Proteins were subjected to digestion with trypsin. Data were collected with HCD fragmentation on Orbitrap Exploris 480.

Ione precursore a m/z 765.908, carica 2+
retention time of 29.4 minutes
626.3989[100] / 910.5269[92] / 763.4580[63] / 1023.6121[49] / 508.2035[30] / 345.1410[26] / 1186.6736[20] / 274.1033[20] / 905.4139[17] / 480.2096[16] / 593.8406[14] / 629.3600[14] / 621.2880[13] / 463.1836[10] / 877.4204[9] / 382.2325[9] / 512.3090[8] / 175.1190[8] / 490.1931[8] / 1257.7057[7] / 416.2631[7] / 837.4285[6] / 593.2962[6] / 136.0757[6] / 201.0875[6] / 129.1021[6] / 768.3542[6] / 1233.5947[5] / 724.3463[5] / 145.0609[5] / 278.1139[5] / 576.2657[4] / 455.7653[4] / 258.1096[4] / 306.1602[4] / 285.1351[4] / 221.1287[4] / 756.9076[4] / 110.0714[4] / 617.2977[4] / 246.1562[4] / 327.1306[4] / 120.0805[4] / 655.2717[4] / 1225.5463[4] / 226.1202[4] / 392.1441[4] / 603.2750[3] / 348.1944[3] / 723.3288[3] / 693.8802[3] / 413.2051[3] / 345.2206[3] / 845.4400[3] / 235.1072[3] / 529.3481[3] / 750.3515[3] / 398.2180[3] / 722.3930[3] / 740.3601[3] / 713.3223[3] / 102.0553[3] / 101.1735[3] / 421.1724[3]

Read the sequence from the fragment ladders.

Precursor: m/z 765.908; charge: 2+; neutral mass: 1529.801 Da.

y series, read from the C-terminus, starting from water plus a proton (19.018):
y1 175.1190: +156.1012 = R
y2 246.1562: +71.0372 = A
y3 345.2206: +99.0644 = V
y4 416.2631: +71.0425 = A
y5 529.3481: +113.0850 = L/I
y6 626.3989: +97.0508 = P
y7 763.4580: +137.0591 = H
y8 910.5269: +147.0689 = F
y9 1023.6121: +113.0852 = L/I
y10 1186.6736: +163.0615 = Y
y11 1257.7057: +71.0321 = A
MH+ - last y ion: 273.10 = a gap that may be S + W (this step gives no order)

The b ladder begins at 1.007 (a proton) and is read from the N-terminus:
b2 145.0609: +144.0536 = a gap that may be G + S (this step gives no order)
b3 274.1033: +129.0424 = E
b4 345.1410: +71.0377 = A
b5 508.2035: +163.0625 = Y
b6 621.2880: +113.0845 = L/I
b7 768.3542: +147.0662 = F
b8 905.4139: +137.0597 = H

So far the sequence reads [144.0536 Da]EAYLFHPLAVAR, with masses in place of the unread parts. Leu and Ile weigh the same, so both are written L.

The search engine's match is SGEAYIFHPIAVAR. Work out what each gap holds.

144.0536: SG, 144.053 by calculation
Peptide mass: 1529.799 Da (calculated).

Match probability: 0.99
Assigned peaks:
y(1) 175.1190
y(2) 246.1562
y(3) 345.2206
y(4) 416.2631
y(5) 529.3481
y(6) 626.3989
y(7) 763.4580
y(7)++ 382.2325
y(8) 910.5269
y(8)++ 455.7653
y(9) 1023.6121
y(9)++ 512.3090
y(10) 1186.6736
y(10)++ 593.8406
y(11) 1257.7057
y(11)++ 629.3600
y(12)++ 693.8802
y(13)++ 722.3930
b(2) 145.0609
b(3) 274.1033
b(4) 345.1410
b(5) 508.2035
b(6) 621.2880
b(7) 768.3542
b(8) 905.4139
b(4)-H2O 327.1306
b(5)-H2O 490.1931
b(6)-H2O 603.2750
b(7)-H2O 750.3515
a(5) 480.2096
a(6) 593.2962
a(7) 740.3601
a(8) 877.4204
precursor-H2O++ 756.9076
internal-EA 201.0875
internal-AY 235.1072
internal-GEA 258.1096
internal-FH 285.1351
internal-AYI 348.1944
internal-IFH 398.2180
internal-GEAY 421.1724
E immonium 102.0553
H immonium 110.0714
F immonium 120.0805
Y immonium 136.0757